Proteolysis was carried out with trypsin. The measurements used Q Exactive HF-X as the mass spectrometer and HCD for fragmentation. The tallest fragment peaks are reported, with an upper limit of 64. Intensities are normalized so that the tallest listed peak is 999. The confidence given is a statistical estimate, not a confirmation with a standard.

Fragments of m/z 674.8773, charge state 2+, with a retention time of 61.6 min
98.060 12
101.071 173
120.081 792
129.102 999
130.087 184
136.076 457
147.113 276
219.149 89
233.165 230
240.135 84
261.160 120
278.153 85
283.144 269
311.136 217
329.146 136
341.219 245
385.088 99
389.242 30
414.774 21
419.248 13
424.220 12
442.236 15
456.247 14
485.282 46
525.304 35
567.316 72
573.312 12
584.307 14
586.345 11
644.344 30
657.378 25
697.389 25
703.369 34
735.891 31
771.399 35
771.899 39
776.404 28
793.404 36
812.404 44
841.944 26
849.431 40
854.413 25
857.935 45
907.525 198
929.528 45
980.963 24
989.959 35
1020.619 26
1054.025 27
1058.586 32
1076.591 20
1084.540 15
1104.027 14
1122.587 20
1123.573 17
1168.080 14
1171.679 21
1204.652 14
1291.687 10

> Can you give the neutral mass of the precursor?
It comes to 1347.740 Da, via (m/z − 1.00728) × 2.

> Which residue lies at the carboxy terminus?
K = lysine.

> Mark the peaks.
147.11: y_1 | 341.22: y_3 | 456.25: y_4 | 584.31: y_5 | 697.39: y_6 | 907.53: y_8 | 1020.62: y_9 | 329.15: b_3 | 442.24: b_4 | 129.10: y_1-H2O | 130.09: y_1-NH3 | 311.14: b_3-H2O | 424.22: b_4-H2O | 567.32: int PLLQD | 101.07: imm(Q)

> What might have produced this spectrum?
EAQLPLLQDPPK, high, 99%

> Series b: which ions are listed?
b3 and b4.

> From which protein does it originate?
Zinc finger protein 512B (Zfp512b, B7ZCR6), residues 29 to 40.

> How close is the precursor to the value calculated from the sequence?
With a calculated m/z of 674.8772, the error comes to +0.2 ppm.